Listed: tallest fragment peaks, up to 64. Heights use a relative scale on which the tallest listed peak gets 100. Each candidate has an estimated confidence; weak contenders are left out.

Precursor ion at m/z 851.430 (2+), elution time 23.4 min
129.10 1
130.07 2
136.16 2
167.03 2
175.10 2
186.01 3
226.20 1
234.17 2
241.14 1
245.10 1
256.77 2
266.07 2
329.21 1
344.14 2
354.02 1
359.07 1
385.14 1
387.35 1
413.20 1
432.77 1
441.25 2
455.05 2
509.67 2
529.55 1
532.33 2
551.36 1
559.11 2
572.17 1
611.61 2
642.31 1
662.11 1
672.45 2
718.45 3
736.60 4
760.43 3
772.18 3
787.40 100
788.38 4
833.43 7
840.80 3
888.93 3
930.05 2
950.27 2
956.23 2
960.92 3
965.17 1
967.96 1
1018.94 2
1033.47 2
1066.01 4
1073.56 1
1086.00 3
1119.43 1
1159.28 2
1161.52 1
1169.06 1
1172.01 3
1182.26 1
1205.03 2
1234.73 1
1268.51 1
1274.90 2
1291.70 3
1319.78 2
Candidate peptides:
1) EESYMFKELEKIR	30%
Peak assignments:
129.10 1 ?
130.07 2 ?
136.16 2 immonium Y
167.03 2 ?
175.10 2 y1
186.01 3 ?
226.20 1 ?
234.17 2 ?
241.14 1 ?
245.10 1 ?
256.77 2 ?
266.07 2 ?
329.21 1 ?
344.14 2 ?
354.02 1 ?
359.07 1 ?
385.14 1 ?
387.35 1 ?
413.20 1 ?
432.77 1 ?
441.25 2 ?
455.05 2 ?
509.67 2 ?
529.55 1 ?
532.33 2 ?
551.36 1 ?
559.11 2 ?
572.17 1 ?
611.61 2 ?
642.31 1 ?
662.11 1 ?
672.45 2 ?
718.45 3 ?
736.60 4 ?
760.43 3 ?
772.18 3 ?
787.40 100 y6
788.38 4 y6 M+1
833.43 7 ?
840.80 3 ?
888.93 3 ?
930.05 2 ?
950.27 2 ?
956.23 2 ?
960.92 3 ?
965.17 1 ?
967.96 1 ?
1018.94 2 ?
1033.47 2 ?
1066.01 4 ?
1073.56 1 ?
1086.00 3 ?
1119.43 1 ?
1159.28 2 ?
1161.52 1 ?
1169.06 1 ?
1172.01 3 ?
1182.26 1 ?
1205.03 2 ?
1234.73 1 ?
1268.51 1 ?
1274.90 2 ?
1291.70 3 ?
1319.78 2 ?

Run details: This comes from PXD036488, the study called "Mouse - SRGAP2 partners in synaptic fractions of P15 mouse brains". Sample species: Mus musculus. The sample: strain: Swiss; material: brain synaptic membrane fraction; time: postnatal day 15; extract: co-immunoprecipitation, on-bead tryptic digest. The proteins had been digested by trypsin. Mass spectrometer: Orbitrap Fusion. Fragmentation method: HCD. MS2 resolution: low (0.5 m/z tolerance).